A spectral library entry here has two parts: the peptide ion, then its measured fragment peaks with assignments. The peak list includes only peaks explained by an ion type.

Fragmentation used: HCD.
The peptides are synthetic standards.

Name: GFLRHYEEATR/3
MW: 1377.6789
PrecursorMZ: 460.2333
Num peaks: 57
110.071 9 imm(H)
112.087 3 imm(R-NH3)
120.081 36 imm(F)
136.076 77 imm(Y)
157.109 2 y1-H2O
158.093 5 y1-NH3
173.092 1 internal-AT
175.119 19 y1
177.102 59 a2
205.097 10 b2
241.082 1 internal-EE-H2O
259.093 2 internal-EE
259.140 8 y2-NH3
265.118 11 internal-YE-CO
270.193 4 internal-LR
276.167 8 y2
293.113 7 internal-YE
301.130 2 internal-HY
306.174 16 b5(2+)
330.177 4 y3-NH3
347.204 32 y3
375.676 1 y6-H2O(2+)
384.680 4 y6(2+)
387.706 11 b6(2+)
392.205 5 y9(3+)
407.253 3 internal-LRH
422.155 2 internal-YEE
441.226 14 y10(3+)
444.204 2 y7-H2O(2+)
446.287 3 a4
452.227 18 b7(2+)
453.210 12 y7(2+)
454.229 8 precursor-H2O(3+)
458.233 9 y4-H2O
474.283 31 b4
476.246 67 y4
516.748 10 b8(2+)
522.255 3 y8-H2O(2+)
522.748 10 y8-NH3(2+)
531.260 26 y8(2+)
552.265 3 b9(2+)
554.320 3 internal-FLRH
578.797 10 y9-H2O(2+)
579.293 16 y9-NH3(2+)
583.347 14 a5
586.277 2 internal-RHYE
587.278 16 y5-H2O
587.802 100 y9(2+)
594.315 4 b5-NH3
605.289 65 y5
611.342 57 b5
661.336 4 y10(2+)
746.410 2 a6
768.353 24 y6
774.404 3 b6
903.450 1 b7
905.410 7 y7
Est. probability: 99%

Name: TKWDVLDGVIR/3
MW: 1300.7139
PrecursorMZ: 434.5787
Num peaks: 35
112.087 5 imm(R-NH3)
129.102 63 internal-GV-CO
157.097 3 internal-GV
158.092 13 y1-NH3
159.092 14 imm(W)
173.057 3 internal-DG
175.119 71 y1
201.123 4 internal-LD-CO
212.140 6 b2-H2O
229.119 6 internal-LD
230.151 19 b2
266.130 3 b4(2+)
270.182 3 internal-GVI
271.176 21 y2-NH3
272.124 16 internal-DGV
274.120 2 internal-WD-CO
286.140 3 internal-LDG
288.203 38 y2
302.113 29 internal-WD
387.271 10 y3
401.182 10 internal-WDV
416.227 6 b3
430.209 4 internal-KWD
444.293 100 y4
513.247 4 b4-H2O
529.277 6 internal-KWDV
531.257 23 b4
541.310 16 y5-H2O
542.299 8 y5-NH3
559.320 96 y5
602.327 7 a5
612.313 6 b5-H2O
630.325 18 b5
654.401 4 y6-H2O
672.405 13 y6
Est. probability: 98%

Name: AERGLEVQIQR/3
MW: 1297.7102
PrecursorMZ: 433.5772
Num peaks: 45
112.087 1 imm(R-NH3)
143.118 2 internal-GL-CO
157.109 1 y1-H2O
158.092 2 y1-NH3
171.113 1 internal-GL
173.092 3 a2
175.119 24 y1
201.087 2 b2
208.635 2 y3(2+)
214.155 2 internal-QI-CO
228.134 4 internal-VQ
242.150 4 internal-QI
285.168 1 y2-H2O
286.151 15 y2-NH3
303.178 23 y2
319.669 2 b6-H2O(2+)
328.671 4 b6(2+)
357.187 5 b3
397.184 1 b4-NH3
399.235 2 y3-NH3
414.210 5 b4
416.262 62 y3
456.256 5 internal-ERGL
499.299 14 a5
510.268 3 b5-NH3
526.313 8 y4-H2O
527.294 62 b5
541.312 2 y9-NH3(2+)
544.320 57 y4
549.822 2 y9(2+)
605.337 2 y10-H2O(2+)
605.834 2 y10-NH3(2+)
614.342 2 y10(2+)
626.359 3 y5-NH3
628.342 21 a6
638.329 2 b6-H2O
643.389 15 y5
656.336 100 b6
727.413 6 a7
737.395 4 b7-H2O
754.426 3 y6-H2O
755.406 19 b7
772.438 3 y6
855.469 3 a8
883.462 7 b8
Est. probability: 99%

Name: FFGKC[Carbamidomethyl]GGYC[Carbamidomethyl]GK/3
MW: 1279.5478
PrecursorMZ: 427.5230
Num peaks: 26
120.081 100 imm(F)
129.102 38 y1-H2O
130.087 3 y1-NH3
133.043 5 imm(C(cam))
136.076 5 imm(Y)
147.113 3 y1
186.124 12 y2-H2O
204.134 7 y2
218.059 3 internal-C[Carbamidomethyl]G
267.149 7 a2
275.081 7 internal-C[Carbamidomethyl]GG
278.114 1 internal-GGY
295.140 2 b2
346.154 3 y3-H2O
347.137 2 y3-NH3
364.165 14 y3
438.144 4 internal-C[Carbamidomethyl]GGY
465.202 1 y8(2+)
493.226 2 internal-FGKC[Carbamidomethyl]
493.715 1 y9(2+)
494.219 1 y9(2+) isotope
527.228 3 y4
584.248 4 y5
641.271 10 y6
784.273 2 y7-NH3
801.301 13 y7
Est. probability: 99%

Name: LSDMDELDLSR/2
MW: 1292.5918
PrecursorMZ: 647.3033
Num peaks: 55
112.087 1 imm(R-NH3)
158.092 2 y1-NH3
173.129 46 a2
175.072 3 internal-SD-CO
175.119 14 y1
183.113 9 b2-H2O
201.123 33 b2
203.066 7 internal-SD
215.139 1 internal-EL-CO
219.080 15 internal-DM-CO
229.119 1 internal-LD
243.133 1 internal-EL
245.077 7 internal-DE
245.124 4 y2-NH3
247.075 12 internal-DM
262.151 17 y2
298.140 33 b3-H2O
316.150 56 b3
334.106 4 internal-SDM
340.150 2 internal-DEL-H2O
357.225 1 y3-H2O
358.161 5 internal-DEL
358.210 3 y3-NH3
362.102 9 internal-DMD
375.235 51 y3
376.117 4 internal-MDE
419.196 2 a4
447.191 2 b4
449.134 8 internal-SDMD
472.255 1 y4-H2O
473.187 2 internal-DELD
489.731 2 y8(2+)
490.263 42 y4
491.147 3 internal-DMDE
544.203 2 b5-H2O
562.216 3 b5
585.338 1 y5-H2O
586.317 1 y5-NH3
603.346 50 y5
638.301 1 precursor-H2O(2+)
663.265 1 a6
673.243 2 b6-H2O
691.266 2 b6
714.379 9 y6-H2O
732.389 64 y6
829.404 5 y7-H2O
830.395 4 y7-NH3
847.416 100 y7
960.439 2 y8-H2O
978.456 56 y8
1075.475 3 y9-H2O
1076.466 4 y9-NH3
1093.483 81 y9
1162.506 10 y10-H2O
1180.516 72 y10
Est. probability: 99%